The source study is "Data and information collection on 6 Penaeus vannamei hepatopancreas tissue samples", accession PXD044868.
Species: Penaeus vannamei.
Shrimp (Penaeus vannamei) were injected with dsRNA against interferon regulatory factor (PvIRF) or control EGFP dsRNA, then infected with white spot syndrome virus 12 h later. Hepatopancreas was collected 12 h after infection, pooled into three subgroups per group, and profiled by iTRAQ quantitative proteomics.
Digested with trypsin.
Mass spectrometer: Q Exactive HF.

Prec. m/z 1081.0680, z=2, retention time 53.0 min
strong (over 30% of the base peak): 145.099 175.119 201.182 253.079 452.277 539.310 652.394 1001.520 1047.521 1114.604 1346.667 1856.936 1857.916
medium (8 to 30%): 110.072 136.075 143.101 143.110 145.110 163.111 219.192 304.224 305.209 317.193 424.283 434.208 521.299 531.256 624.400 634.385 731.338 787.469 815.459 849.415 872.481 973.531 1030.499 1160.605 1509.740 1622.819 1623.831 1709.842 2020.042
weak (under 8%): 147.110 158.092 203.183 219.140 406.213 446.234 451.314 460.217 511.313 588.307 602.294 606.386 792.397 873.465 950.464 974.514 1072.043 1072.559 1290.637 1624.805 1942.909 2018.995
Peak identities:
mz,ion
136.075,imm(Y)
158.092,y1-NH3
175.119,y1
305.209,tag ion
317.193,y3
424.283,a1
446.234,y4
452.277,b1
460.217,int PTGGF
511.313,a2
521.299,b2-H2O
531.256,int PTGGFA
539.310,b2
588.307,y6
624.400,a3
634.385,b3-H2O
652.394,b3
792.397,y8
815.459,b4
849.415,y9
872.481,b5
950.464,y10
973.531,a6
1001.520,b6
1030.499,y11-NH3
1047.521,y11
1072.559,prec-NH3++
1114.604,b7
1160.605,y12
1346.667,y14
1509.740,y15
1622.819,y16
1623.831,y16 iso1
1709.842,y17
Interpretation: [+304.2054]-FSLYGEIPTGGFAAEAAR - very high
Molecular formula: C92[13C]7H149N24[15N]O29
Theoretical neutral mass: 2160.1158 Da
Matched intensity: 67%
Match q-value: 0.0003
From protein: Dual oxidase 2 (C7M84_007989, A0A423TAV6)
Protein's organism: Penaeus vannamei
Observed mass: 2160.121 Da
Order not shown by the fragments: G11-F12